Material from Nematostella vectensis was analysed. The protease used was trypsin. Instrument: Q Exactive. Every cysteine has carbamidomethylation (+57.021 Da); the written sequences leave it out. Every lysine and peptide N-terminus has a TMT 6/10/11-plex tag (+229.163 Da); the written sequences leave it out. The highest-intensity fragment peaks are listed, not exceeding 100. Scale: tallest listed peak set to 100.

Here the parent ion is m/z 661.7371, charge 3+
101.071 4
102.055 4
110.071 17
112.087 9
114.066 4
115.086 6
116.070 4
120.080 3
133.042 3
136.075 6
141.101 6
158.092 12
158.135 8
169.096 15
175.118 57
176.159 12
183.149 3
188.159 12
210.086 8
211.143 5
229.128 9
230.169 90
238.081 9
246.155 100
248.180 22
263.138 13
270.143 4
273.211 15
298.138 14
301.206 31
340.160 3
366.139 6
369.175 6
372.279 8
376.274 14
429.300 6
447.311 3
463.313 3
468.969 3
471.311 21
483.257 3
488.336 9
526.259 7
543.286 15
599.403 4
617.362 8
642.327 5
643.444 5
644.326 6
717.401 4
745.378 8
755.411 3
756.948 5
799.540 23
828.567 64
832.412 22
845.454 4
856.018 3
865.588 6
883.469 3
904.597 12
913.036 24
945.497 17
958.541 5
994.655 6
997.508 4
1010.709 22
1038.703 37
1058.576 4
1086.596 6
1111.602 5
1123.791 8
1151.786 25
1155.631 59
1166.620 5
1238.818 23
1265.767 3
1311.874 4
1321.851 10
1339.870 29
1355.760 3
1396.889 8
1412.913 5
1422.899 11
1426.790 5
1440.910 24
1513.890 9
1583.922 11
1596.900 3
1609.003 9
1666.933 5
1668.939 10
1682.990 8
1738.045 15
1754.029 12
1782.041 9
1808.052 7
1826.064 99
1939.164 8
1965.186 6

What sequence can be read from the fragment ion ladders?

With a charge of 3+, the precursor at m/z 661.7371 amounts to 1982.189 Da as a neutral molecule.

For the y series, read from the C-terminus and start from water plus a proton (19.018):
y1 175.118: +156.100 = R
y2 246.155: +71.037 = A
y(n) 543.286: +297.131 = an unread stretch
y(n) 745.378: +202.092 = maybe A + M, or T + T; order not shown
y(n) 832.412: +87.034 = S
y(n) 945.497: +113.085 = L/I
y(n) 1058.576: +113.079 = L/I
y(n) 1155.631: +97.055 = P
y(n) 1583.922: +428.291 = maybe A + K(+229.16); order not shown
y(n) 1682.990: +99.068 = V
The whole peptide (MH+) lies 300.21 above the last y ion, matching A with the terminal +229.16

The b ladder begins at 1.007 (a proton) and is read from the N-terminus:
b1 301.206: +300.199 = A with the terminal +229.16
b3 471.311: +170.105 = maybe A + V, or G + L/I; order not shown
b4 828.567: +357.256 = K(+229.16)
b6 1038.703: +210.136 = maybe L/I + P; order not shown
b7 1151.786: +113.083 = L/I
b8 1238.818: +87.032 = S
b9 1339.870: +101.052 = T
b10 1440.910: +101.040 = T
b12 1609.003: +168.093 = maybe A + P; order not shown
b13 1738.045: +129.042 = E
Between the last b ion and the whole peptide (MH+ - H2O): 227.14 = maybe A + R, or L/I + N, or Q + V; order not shown

Between the cleavages of b 471.311 and y 1583.922, by the precursor mass: 71.03 = A

Result: AVAKPLLSTT{168.093}EAR, incomplete where a mass is shown. Read L as L or I.

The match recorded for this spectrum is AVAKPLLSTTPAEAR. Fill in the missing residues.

168.093 Da is PA, whose residues add up to 168.090.
Total: 1982.193 Da calculated, 1982.189 Da from the precursor.

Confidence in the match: 0.99
Fragment matches: 102.055 E immonium; 112.087 R-NH3 immonium; 141.101 internal-PA-CO; 158.092 y1-NH3; 169.096 internal-PA; 175.118 y1; 183.149 internal-PL-CO; 211.143 internal-PL; 229.128 y2-NH3; 230.169 intact tag; 246.155 y2; 263.138 y5-H2O^2+; 270.143 internal-TPA; 273.211 a1; 298.138 internal-PAE; 301.206 b1; 369.175 internal-PAEA; 372.279 a2; 429.300 internal-AK; 463.313 b5^2+; 471.311 b3; 526.259 y5-NH3; 543.286 y5; 745.378 y7; 756.948 y12^2+; 828.567 b4; 832.412 y8; 945.497 y9; 1010.709 a6; 1038.703 b6; 1058.576 y10; 1123.791 a7; 1151.786 b7; 1155.631 y11; 1238.818 b8; 1311.874 a9; 1321.851 b9-H2O; 1339.870 b9; 1412.913 a10; 1422.899 b10-H2O; 1440.910 b10; 1583.922 y13; 1609.003 b12; 1682.990 y14; 1738.045 b13